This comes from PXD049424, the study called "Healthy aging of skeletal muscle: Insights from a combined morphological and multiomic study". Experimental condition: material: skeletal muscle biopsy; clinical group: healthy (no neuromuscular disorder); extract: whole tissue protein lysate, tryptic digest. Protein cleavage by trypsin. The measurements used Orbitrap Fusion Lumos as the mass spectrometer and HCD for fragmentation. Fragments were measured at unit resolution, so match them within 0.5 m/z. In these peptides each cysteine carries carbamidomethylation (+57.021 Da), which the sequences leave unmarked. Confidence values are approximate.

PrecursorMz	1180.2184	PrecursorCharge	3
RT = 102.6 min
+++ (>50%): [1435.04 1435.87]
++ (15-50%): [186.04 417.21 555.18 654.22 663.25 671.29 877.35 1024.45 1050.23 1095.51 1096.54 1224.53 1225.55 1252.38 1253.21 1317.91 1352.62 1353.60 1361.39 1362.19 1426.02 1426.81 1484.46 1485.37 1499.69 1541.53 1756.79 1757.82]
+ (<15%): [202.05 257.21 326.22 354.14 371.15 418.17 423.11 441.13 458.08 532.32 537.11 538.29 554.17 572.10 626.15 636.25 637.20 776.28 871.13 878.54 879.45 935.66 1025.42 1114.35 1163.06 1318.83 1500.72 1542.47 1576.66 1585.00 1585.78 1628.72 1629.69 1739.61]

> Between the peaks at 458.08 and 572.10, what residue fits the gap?
The difference is 114.02, which corresponds to asparagine (N), residue mass 114.04.

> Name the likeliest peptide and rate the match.
AGGANSNVFSMFEQTQIQEFKEAFTIMDQNR
Estimated confidence: near certain, 99%

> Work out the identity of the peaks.
y3: 417.21
y4: 532.32
y5: 663.25
y6: 776.28
y7: 877.35
y8: 1024.45
y9: 1095.51
y10: 1224.53
y11: 1352.62
y12: 1499.69
y13: 1628.72
y14: 1756.79
y15 2+: 935.66
y17 2+: 1050.23
y18 2+: 1114.35
y20 2+: 1252.38
y21 2+: 1317.91
y22 2+: 1361.39
y23 2+: 1435.04
y24 2+: 1484.46
y26 2+: 1585.00
b3: 186.04
b4: 257.21
b5: 371.15
b6: 458.08
b7: 572.10
b8: 671.29
b5-NH3: 354.14
b6-NH3: 441.13
b7-H2O: 554.17
b7-NH3: 555.18
b8-NH3: 654.22
y25 2+ or b15: 1541.53
y3 isotope: 418.17
y8 isotope: 1025.42
y9 isotope: 1096.54
y10 isotope: 1225.55
y11 isotope: 1353.60
y12 isotope: 1500.72
y13 isotope: 1629.69
y14 isotope: 1757.82

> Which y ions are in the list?
y3, y4, y5, y6, y7, y8, y9, y10, y11, y12, y13, y14, y15, y17, y18, y20, y21, y22, y23, y24 and y26.

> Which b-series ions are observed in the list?
b3, b4, b5, b6, b7 and b8.